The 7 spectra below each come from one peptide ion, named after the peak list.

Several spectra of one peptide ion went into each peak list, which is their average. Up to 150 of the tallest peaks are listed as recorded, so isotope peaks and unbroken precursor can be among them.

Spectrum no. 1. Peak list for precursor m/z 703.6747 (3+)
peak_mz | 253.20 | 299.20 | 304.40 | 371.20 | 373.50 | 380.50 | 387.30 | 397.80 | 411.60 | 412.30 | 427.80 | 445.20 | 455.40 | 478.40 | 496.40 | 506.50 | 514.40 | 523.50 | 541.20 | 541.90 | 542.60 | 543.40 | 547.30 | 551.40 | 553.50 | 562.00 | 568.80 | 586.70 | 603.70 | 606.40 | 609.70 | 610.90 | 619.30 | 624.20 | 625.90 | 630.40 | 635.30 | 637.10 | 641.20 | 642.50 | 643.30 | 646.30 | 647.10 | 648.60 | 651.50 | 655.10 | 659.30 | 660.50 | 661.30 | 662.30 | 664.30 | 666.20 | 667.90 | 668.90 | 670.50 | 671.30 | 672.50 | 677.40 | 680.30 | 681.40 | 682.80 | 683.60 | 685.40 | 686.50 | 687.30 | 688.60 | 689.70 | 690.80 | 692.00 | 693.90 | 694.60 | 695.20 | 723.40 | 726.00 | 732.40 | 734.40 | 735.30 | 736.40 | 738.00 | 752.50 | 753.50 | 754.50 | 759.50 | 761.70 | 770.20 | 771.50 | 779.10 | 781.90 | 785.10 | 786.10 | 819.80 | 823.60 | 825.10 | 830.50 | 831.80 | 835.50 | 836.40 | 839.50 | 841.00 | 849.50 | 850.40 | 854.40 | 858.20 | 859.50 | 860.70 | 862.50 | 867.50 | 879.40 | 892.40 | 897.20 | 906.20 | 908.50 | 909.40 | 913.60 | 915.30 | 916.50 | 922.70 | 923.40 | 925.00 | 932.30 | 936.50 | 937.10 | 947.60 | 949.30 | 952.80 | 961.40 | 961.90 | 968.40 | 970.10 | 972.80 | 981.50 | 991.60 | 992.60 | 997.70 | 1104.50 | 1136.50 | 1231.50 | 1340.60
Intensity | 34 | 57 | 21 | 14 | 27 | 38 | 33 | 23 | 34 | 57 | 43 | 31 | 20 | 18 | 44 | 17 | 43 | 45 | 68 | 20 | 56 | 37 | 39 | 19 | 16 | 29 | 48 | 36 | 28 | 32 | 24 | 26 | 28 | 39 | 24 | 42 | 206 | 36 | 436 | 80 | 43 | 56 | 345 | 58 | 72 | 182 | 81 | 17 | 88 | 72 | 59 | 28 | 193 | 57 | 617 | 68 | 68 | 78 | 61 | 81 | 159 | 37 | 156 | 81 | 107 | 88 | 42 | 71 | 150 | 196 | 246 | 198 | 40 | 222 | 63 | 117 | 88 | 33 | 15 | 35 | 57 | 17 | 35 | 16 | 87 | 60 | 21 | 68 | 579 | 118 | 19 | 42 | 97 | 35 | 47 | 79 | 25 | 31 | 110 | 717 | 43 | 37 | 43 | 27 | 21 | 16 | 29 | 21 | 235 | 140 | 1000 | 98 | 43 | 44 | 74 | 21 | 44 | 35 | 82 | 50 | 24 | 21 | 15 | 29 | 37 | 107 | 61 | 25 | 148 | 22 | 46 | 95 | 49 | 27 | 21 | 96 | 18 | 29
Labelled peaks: 547.30: y5+; 646.30: y6+ +V; 670.50: y13++; 734.40: y14++ +Q; 785.10: y15++ +T; 849.50: y16++ +E; 906.20: y17++ +I; 970.10: y18++ +Q; 647.10: y18+++; 299.20: b3+ +GLQ; 412.30: b4+ +I; 541.20: b5+ +E; 770.20: b7+ +TQ; 867.50: b8+ +P; 667.90: b13++; 661.30: y13-H2O++; 641.20: y18-H2O+++; 659.30: b13-NH3++ or b13-H2O++
Match: GLQIETQPASHDGEVDGEVK
Confidence: very strong
Chemical formula: C88H141N25O35; Calculated monoisotopic mass: 2108.0022 Da; Matched intensity: 40%; Backbone bonds with an ion: 10 of 19; Source protein: BSD domain-containing protein C22A12.14c (SPAC22A12.14c, O13905); Location: 287-306

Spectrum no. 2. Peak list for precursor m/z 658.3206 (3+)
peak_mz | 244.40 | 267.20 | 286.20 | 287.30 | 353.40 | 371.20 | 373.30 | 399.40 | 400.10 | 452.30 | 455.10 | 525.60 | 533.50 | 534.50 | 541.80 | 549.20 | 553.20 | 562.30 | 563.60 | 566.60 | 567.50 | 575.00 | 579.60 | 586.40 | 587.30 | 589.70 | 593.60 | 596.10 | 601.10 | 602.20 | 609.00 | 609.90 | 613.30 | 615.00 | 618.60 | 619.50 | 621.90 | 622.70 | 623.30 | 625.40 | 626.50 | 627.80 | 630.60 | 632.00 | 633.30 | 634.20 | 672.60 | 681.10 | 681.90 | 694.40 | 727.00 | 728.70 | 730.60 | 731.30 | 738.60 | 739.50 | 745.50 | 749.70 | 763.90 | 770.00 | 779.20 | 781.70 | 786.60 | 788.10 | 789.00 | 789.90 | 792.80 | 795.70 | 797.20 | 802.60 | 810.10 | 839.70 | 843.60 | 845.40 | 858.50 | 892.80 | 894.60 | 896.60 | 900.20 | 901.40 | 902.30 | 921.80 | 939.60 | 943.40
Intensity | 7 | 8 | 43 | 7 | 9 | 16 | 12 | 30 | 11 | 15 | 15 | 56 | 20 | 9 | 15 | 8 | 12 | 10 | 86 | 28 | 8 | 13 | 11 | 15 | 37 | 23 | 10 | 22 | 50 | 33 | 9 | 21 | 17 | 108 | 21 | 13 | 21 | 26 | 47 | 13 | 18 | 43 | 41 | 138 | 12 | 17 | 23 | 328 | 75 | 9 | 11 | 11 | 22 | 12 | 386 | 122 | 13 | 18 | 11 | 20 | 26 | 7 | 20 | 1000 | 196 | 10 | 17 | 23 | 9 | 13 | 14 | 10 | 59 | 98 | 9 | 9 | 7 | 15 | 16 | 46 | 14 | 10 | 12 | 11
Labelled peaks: 681.10: y12++; 738.60: y13++ +D; 788.10: y14++ +V; 563.60: y15+++ +I; 286.20: b3+ +GDI; 399.40: b4+ +I; 615.00: b12++ or y10-H2O++
Match: GDIIVDGGNSHYPDTTRR
Confidence: very strong
Chemical formula: C82H129N27O30; Calculated monoisotopic mass: 1971.9399 Da; Matched intensity: 51%; Backbone bonds with an ion: 4 of 17; Source protein: 6-phosphogluconate dehydrogenase, decarboxylating (SPBC660.16, P78812); Location: 98-115

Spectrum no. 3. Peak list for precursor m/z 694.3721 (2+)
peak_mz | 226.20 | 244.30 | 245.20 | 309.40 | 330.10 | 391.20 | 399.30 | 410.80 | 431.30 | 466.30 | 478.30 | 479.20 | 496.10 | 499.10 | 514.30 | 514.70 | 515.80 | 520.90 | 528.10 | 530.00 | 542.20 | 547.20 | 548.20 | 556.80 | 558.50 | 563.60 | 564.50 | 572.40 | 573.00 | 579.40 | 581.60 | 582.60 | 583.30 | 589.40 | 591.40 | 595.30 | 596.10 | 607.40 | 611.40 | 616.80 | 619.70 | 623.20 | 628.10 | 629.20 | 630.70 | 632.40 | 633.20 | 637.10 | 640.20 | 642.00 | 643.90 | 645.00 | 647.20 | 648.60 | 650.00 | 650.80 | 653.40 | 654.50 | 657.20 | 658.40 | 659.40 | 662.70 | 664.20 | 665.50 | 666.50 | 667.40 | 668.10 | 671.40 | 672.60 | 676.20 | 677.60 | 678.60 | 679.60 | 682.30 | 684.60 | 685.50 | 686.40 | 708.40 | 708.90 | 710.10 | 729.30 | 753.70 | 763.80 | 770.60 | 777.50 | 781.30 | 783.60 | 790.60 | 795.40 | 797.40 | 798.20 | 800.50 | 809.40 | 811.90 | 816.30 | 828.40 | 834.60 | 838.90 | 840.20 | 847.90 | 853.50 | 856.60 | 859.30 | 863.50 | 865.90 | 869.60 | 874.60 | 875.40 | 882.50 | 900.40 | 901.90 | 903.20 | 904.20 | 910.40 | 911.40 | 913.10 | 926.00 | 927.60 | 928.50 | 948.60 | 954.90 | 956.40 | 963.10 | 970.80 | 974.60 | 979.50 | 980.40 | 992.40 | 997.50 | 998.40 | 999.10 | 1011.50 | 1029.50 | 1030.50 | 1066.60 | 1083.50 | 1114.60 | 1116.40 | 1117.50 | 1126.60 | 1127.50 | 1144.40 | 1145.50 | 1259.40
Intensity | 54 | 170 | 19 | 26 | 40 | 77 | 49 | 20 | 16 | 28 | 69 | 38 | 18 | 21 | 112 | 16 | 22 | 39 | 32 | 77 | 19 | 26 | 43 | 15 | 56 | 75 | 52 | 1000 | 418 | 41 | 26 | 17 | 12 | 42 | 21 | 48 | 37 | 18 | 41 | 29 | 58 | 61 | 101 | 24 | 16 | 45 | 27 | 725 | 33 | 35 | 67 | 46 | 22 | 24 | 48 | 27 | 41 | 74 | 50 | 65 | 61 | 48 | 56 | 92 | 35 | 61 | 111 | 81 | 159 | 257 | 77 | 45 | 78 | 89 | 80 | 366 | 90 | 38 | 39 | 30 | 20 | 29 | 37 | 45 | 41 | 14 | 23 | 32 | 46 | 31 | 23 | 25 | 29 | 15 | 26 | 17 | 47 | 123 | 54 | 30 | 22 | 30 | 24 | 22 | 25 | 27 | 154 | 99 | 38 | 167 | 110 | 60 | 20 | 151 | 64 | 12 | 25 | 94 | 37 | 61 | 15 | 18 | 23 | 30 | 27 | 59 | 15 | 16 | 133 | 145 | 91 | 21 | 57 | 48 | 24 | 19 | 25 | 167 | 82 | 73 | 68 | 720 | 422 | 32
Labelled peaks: 244.30: y2+ +PK; 391.20: y3+ +F; 478.30: y4+ +S; 591.40: y5+ +L; 777.50: y6+ +W; 874.60: y7+ +P; 572.40: y9++ +LR; 637.10: y10++ +E; 514.30: b4+; 611.40: b5+ +P; 797.40: b6+ +W; 910.40: b7+ +L; 997.50: b8+ +S; 1144.40: b9+ +F; 628.10: y10-H2O++; 979.50: b8-H2O+; 330.10: a3+; 685.50: parent-H2O++; 875.40: y7+ isotope; 911.40: b7+ isotope; 1145.50: b9+ isotope
Match: DELRPWLSFPK
Confidence: very strong
Chemical formula: C66H98N16O17; Calculated monoisotopic mass: 1386.7296 Da; Matched intensity: 43%; Backbone bonds with an ion: 8 of 10; Source protein: Cytochrome B pre-mRNA-processing protein 6 (cbp6, O43089); Location: 17-27

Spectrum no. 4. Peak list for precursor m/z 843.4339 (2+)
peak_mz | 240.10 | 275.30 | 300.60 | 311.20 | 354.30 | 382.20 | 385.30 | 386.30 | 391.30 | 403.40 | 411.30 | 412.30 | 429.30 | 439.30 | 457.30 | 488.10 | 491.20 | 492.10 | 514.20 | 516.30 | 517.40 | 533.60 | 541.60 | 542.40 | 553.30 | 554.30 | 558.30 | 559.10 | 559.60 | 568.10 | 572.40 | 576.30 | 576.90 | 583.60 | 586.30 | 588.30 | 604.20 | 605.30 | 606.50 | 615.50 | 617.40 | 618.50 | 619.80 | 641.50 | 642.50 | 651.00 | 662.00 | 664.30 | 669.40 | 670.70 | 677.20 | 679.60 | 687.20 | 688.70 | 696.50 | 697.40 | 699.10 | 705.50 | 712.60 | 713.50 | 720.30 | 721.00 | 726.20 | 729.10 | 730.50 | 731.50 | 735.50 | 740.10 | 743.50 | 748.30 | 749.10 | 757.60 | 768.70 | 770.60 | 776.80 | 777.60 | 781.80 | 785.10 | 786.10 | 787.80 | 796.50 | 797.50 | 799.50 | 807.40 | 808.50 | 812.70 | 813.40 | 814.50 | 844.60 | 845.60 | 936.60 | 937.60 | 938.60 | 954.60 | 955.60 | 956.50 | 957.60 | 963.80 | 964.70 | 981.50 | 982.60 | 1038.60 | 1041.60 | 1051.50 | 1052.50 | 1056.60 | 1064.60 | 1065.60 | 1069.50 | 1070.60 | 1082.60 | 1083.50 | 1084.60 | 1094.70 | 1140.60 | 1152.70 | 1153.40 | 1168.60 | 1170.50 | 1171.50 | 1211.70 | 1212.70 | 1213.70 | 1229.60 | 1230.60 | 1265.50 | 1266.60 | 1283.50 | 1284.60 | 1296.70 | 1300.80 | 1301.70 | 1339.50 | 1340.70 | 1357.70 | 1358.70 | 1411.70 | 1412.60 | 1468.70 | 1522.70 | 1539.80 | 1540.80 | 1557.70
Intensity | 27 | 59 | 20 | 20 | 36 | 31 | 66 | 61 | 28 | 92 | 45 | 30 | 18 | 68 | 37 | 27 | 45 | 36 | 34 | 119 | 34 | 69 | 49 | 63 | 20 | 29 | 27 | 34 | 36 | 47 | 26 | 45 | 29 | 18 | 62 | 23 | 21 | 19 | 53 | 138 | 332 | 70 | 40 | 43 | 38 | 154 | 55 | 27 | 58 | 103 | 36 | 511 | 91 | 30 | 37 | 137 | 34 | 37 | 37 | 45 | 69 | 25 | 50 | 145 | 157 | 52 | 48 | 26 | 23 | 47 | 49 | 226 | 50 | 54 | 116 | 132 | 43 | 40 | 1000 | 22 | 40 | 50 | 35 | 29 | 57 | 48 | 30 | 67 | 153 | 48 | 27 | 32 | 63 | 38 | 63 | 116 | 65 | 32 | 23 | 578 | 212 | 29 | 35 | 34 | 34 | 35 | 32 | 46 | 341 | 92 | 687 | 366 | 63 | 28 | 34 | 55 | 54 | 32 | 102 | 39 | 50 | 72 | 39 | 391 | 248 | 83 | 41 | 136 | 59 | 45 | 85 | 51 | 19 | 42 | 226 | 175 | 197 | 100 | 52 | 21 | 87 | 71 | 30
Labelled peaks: 275.30: y3+ +GAK; 403.40: y4+ +Q; 516.30: y5+ +L; 617.40: y6+ +T; 730.50: y7+ +I; 981.50: y9+ +HN; 1082.60: y10+ +T; 1229.60: y11+ +F; 615.50: y11++; 1300.80: y12+ +A; 651.00: y12++; 1357.70: y13+ +G; 679.60: y13++; 729.10: y14++ +V; 757.60: y15++ +G; 786.10: y16++ +G; 457.30: b6+; 604.20: b7+ +F; 956.50: b10+ +THN; 1069.50: b11+ +I; 1170.50: b12+ +T; 1283.50: b13+ +L; 1411.70: b14+ +Q; 1468.70: b15+ +G; 1539.80: b16+ +A; 1064.60: y10-H2O+; 1065.60: y10-NH3+; 1211.70: y11-H2O+; 1340.70: y13-NH3+; 311.20: b4-H2O+; 586.30: b7-H2O+; 1051.50: b11-H2O+; 1522.70: b16-NH3+; 429.30: a6+; 576.30: a7+; 517.40: y5+ isotope; 618.50: y6+ isotope; 731.50: y7+ isotope; 957.60: b10+ isotope; 982.60: y9+ isotope; 1070.60: b11+ isotope; 1083.50: y10+ isotope; 1171.50: b12+ isotope; 1230.60: y11+ isotope; 1284.60: b13+ isotope; 1301.70: y12+ isotope; 1358.70: y13+ isotope; 1412.60: b14+ isotope; 1540.80: b16+ isotope
Match: DGGVGAFTHNITLQGAK
Confidence: very strong
Chemical formula: C73H116N22O24; Calculated monoisotopic mass: 1684.8533 Da; Matched intensity: 65%; Backbone bonds with an ion: 15 of 16; Source protein: Uncharacterized protein UNK4.17 (SPAC2E11.17, O14082); Location: 303-319

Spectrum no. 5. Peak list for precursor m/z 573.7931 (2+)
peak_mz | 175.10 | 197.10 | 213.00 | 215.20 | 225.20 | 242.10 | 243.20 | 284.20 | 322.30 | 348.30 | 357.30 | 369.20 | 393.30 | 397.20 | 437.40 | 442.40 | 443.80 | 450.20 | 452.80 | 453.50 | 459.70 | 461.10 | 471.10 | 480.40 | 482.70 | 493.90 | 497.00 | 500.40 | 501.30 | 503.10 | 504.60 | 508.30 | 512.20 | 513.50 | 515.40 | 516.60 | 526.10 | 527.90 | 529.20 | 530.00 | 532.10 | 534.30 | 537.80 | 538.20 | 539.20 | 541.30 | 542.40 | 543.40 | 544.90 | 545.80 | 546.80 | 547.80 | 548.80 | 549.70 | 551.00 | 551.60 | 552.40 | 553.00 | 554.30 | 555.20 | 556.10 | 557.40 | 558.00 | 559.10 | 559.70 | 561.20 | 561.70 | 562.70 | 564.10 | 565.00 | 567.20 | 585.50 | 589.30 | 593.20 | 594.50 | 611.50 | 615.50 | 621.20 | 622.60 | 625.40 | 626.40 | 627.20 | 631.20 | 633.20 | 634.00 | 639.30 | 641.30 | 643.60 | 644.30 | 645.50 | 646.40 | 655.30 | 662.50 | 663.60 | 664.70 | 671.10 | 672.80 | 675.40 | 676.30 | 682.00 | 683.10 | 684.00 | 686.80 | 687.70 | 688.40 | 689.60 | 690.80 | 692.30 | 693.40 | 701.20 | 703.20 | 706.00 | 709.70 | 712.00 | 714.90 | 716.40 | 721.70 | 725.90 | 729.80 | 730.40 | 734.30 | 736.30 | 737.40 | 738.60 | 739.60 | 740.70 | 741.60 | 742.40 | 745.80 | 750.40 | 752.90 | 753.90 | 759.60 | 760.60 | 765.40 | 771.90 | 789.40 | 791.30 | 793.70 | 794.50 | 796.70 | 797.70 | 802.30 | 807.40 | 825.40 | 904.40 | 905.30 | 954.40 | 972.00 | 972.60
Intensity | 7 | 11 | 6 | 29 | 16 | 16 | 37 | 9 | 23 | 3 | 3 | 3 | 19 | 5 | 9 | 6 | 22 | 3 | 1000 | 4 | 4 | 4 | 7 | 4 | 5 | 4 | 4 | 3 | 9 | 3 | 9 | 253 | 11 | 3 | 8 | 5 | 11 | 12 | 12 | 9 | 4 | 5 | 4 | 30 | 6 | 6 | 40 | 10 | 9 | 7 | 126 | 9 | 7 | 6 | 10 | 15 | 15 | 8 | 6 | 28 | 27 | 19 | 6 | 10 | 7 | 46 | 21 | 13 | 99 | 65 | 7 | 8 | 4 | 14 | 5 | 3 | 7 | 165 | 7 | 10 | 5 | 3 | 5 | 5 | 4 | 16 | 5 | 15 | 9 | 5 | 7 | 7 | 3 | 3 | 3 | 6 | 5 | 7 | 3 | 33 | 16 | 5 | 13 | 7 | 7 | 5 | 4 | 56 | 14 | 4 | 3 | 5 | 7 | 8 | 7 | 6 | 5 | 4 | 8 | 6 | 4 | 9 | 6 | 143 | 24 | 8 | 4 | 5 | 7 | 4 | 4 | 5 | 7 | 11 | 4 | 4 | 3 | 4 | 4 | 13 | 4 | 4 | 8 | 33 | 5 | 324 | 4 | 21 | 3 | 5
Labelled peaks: 508.30: y4+; 692.30: y6+ +AI; 904.40: y8+ +PD; 452.80: y8++; 243.20: b2+ +EI; 443.80: y8-H2O++; 954.40: b9-H2O+; 215.20: a2+; 621.20: y5+ or b6-H2O+; 693.40: y6+ isotope; 905.30: y8+ isotope
Match: EIPDAIDAFR
Confidence: very strong
Chemical formula: C51H79N13O17; Calculated monoisotopic mass: 1145.5717 Da; Matched intensity: 54%; Backbone bonds with an ion: 3 of 9; Source protein: Uncharacterized protein C18.17c (SPCC18.17c, O74867); Location: 34-43

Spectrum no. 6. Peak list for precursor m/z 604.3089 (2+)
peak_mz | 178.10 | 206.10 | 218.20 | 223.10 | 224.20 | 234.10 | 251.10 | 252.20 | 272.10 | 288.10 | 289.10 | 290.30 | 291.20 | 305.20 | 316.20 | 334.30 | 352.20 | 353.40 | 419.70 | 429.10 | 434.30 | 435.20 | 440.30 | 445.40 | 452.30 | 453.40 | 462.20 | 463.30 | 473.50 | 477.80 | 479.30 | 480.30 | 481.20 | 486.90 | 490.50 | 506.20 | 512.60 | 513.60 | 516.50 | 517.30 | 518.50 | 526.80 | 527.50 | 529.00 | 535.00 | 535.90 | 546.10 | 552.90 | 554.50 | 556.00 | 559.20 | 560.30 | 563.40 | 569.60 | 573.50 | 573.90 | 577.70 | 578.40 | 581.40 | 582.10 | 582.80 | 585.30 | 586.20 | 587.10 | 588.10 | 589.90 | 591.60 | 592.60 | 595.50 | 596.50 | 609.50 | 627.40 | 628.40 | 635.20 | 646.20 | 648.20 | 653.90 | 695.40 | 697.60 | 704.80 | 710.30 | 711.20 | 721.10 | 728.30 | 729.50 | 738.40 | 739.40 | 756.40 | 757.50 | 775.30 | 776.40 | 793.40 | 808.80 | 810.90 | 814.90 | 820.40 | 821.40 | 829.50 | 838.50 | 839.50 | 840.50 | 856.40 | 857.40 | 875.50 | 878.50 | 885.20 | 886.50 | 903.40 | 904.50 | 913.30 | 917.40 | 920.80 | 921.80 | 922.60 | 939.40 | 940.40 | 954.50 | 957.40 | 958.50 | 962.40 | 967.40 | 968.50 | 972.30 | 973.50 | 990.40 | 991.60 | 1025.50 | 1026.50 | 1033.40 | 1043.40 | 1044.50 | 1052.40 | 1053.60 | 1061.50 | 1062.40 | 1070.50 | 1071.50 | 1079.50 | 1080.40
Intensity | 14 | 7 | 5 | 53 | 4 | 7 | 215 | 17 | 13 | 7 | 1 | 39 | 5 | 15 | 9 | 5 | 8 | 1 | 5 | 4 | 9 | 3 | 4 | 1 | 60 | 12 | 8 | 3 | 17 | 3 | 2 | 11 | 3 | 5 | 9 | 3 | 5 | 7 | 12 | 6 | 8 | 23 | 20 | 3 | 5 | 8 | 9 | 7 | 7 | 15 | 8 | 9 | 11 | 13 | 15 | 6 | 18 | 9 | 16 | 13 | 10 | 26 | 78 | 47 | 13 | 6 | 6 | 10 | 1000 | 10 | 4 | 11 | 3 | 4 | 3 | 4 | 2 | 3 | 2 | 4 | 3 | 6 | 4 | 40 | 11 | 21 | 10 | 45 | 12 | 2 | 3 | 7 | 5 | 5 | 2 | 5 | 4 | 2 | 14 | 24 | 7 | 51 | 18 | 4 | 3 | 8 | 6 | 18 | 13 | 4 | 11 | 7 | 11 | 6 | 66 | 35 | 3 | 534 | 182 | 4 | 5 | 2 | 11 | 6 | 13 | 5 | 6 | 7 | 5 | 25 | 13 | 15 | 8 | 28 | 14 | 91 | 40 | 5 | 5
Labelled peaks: 856.40: y7+; 957.40: y8+ +T; 1070.50: y9+ +L; 251.10: b2+ +HL; 756.40: b6+; 1061.50: b9+ +FSA; 839.50: y7-NH3+; 939.40: y8-H2O+; 526.80: y9-H2O++; 738.40: b6-H2O+; 1043.40: b9-H2O+; 223.10: a2+; 595.50: parent-H2O++; 739.40: b6-H2O+ isotope; 757.50: b6+ isotope; 840.50: y7-NH3+ isotope; 857.40: y7+ isotope; 958.50: y8+ isotope; 1044.50: b9-H2O+ isotope; 1062.40: b9+ isotope; 1071.50: y9+ isotope
Match: HLTQFEFSAK
Confidence: very strong
Chemical formula: C56H82N14O16; Calculated monoisotopic mass: 1206.6033 Da; Matched intensity: 69%; Backbone bonds with an ion: 5 of 9; Source protein: DNA-directed RNA polymerase I subunit rpa1 (rpa1, P15398); Location: 1075-1084

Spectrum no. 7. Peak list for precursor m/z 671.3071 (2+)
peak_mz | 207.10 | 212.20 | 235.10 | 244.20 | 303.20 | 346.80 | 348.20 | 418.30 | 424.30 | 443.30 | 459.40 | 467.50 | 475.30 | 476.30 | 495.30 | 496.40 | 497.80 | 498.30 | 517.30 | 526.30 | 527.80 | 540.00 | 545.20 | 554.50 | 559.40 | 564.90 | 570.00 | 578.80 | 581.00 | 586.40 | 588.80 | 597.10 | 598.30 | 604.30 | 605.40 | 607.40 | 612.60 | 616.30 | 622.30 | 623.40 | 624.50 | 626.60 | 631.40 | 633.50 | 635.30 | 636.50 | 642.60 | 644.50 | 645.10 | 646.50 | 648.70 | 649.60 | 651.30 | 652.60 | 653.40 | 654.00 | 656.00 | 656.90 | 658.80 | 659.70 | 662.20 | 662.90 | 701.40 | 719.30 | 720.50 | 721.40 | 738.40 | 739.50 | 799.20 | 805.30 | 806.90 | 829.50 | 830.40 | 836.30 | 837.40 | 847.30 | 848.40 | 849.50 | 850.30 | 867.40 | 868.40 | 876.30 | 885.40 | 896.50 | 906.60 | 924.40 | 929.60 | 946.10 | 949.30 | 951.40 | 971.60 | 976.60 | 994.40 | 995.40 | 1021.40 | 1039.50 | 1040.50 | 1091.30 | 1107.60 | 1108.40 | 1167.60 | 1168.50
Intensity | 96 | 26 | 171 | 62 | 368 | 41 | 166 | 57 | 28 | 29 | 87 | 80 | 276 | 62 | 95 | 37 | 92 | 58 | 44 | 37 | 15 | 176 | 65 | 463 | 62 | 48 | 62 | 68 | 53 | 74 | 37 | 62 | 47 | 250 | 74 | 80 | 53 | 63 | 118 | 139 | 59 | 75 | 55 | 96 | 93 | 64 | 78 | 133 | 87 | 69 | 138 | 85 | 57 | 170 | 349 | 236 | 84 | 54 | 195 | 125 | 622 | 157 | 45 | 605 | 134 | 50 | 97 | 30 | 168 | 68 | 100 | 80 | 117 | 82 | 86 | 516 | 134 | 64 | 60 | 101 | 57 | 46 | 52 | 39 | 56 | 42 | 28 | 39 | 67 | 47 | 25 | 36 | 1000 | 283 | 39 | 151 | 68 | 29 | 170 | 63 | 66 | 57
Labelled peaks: 303.20: y2+ +QR; 418.30: y3+ +D; 475.30: y4+ +G; 604.30: y5+ +E; 719.30: y6+ +D; 847.30: y7+ +Q; 994.40: y8+ +F; 497.80: y8++; 1107.60: y9+ +I; 554.50: y9++; 235.10: b2+ +AY; 348.20: b3+ +I; 495.30: b4+ +F; 623.40: b5+ +Q; 738.40: b6+ +D; 867.40: b7+ +E; 924.40: b8+ +G; 1039.50: b9+ +D; 1167.60: b10+ +Q; 701.40: y6-H2O+; 1021.40: b9-H2O+; 207.10: a2+; 662.20: parent-H2O++; 476.30: y4+ isotope; 496.40: b4+ isotope; 624.50: b5+ isotope; 739.50: b6+ isotope; 848.40: y7+ isotope; 868.40: b7+ isotope; 995.40: y8+ isotope; 1040.50: b9+ isotope; 1108.40: y9+ isotope; 1168.50: b10+ isotope
Match: AYIFQDEGDQR
Confidence: very strong
Chemical formula: C58H84N16O21; Calculated monoisotopic mass: 1340.5997 Da; Matched intensity: 54%; Backbone bonds with an ion: 9 of 10; Source protein: Acireductone dioxygenase (adi1, O94286); Location: 3-13

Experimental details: Source organism: Schizosaccharomyces pombe. Fragmentation mode: CID. Fragment tolerance: 0.5 m/z.